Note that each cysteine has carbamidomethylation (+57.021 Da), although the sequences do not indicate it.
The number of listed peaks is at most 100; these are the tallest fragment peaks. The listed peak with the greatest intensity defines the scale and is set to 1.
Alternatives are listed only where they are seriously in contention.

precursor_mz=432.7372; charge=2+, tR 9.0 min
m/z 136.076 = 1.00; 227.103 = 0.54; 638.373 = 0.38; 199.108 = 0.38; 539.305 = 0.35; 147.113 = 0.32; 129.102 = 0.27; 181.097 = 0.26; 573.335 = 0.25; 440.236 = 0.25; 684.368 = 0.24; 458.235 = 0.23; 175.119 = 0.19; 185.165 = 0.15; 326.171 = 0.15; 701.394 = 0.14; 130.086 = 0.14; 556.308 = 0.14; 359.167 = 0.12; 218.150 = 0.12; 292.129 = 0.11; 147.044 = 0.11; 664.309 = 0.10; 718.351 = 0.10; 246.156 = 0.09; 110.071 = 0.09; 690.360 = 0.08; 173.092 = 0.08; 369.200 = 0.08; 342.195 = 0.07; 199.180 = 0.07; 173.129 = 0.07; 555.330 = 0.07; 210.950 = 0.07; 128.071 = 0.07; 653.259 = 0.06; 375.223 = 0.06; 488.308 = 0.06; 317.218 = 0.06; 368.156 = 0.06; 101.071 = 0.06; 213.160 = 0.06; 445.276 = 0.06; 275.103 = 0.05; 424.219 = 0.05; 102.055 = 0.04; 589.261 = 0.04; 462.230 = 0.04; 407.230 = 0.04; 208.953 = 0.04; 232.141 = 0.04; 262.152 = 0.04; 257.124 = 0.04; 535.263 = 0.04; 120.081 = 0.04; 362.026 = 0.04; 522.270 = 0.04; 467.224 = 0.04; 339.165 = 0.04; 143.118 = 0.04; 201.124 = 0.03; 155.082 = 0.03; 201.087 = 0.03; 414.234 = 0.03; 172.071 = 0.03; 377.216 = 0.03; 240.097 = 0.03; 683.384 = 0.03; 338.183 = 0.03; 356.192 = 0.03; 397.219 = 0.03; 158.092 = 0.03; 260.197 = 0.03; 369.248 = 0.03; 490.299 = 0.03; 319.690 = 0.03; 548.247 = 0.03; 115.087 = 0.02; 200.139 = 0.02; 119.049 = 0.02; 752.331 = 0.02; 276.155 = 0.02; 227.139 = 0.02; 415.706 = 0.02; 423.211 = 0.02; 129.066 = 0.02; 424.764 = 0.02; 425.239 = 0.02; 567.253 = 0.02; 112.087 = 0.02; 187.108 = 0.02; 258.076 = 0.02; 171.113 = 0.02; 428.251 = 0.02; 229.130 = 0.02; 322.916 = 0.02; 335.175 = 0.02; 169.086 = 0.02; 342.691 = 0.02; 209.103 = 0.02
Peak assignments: 175.119 [y1+ +R], 232.141 [y2+ +G], 369.200 [y3+ +H], 440.236 [y4+ +A], 539.305 [y5+ +V], 638.373 [y6+ +V], 319.690 [y6++], 227.103 [b2+ +[+26.0157]-AE], 326.171 [b3+ +V], 425.239 [b4+ +V], 690.360 [b7+ +AHG], 158.092 [y1-NH3+], 423.211 [y4-NH3+], 407.230 [b4-H2O+], 199.108 [a2+], 102.055 [E immonium], 110.071 [H immonium], 112.087 [R-NH3 immonium]
ID: [+26.0157]-AEVVAHGR, probability 60%

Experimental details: Enzymatic digestion was performed using trypsin. Setup: Orbitrap Exploris 480, HCD.